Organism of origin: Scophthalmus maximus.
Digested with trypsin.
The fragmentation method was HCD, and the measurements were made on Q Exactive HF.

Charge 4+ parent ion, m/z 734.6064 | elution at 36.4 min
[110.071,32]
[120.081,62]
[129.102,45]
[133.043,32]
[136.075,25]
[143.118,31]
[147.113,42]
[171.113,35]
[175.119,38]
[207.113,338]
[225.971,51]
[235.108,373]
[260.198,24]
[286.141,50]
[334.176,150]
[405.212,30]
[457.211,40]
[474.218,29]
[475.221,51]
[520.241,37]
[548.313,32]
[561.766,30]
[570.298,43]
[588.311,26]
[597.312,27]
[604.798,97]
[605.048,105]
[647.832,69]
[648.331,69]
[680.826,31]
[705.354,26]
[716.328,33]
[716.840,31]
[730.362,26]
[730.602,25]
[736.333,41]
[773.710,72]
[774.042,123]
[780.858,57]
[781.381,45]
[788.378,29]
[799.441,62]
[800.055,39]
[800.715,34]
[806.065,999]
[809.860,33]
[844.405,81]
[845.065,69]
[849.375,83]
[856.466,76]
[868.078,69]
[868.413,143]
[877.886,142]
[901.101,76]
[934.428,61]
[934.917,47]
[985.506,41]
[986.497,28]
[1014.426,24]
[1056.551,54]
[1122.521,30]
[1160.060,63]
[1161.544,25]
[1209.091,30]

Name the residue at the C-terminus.
It is arginine (R).

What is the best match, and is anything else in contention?
SFVADPPSAGTRPQDDTHAEGPLSPVMR
Estimated confidence: firm

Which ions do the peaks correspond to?
110.071 is H immonium, 120.081 is F immonium, 143.118 is int VA-CO, 171.113 is int VA, 175.119 is y1, 207.113 is a2, 235.108 is b2, 286.141 is int VAD, 334.176 is b3, 405.212 is b4, 520.241 is b5, 570.298 is int PSAGTR, 588.311 is y11-H2O++, 597.312 is y11++, 647.832 is y12++, 648.331 is y12++ isotope, 705.354 is y13++, 730.362 is precursor-NH3++++, 773.710 is y22+++, 774.042 is y22+++ isotope, 799.441 is y7, 806.065 is y23+++, 844.405 is b25+++, 856.466 is y8, 868.078 is y25+++, 868.413 is y25+++ isotope, 901.101 is y26+++, 985.506 is y9, 1056.551 is y10, 1160.060 is y22++

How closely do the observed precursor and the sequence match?
The calculated m/z comes out at 734.6055, for an error of +1.2 ppm.

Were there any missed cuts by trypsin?
Zero missed sites.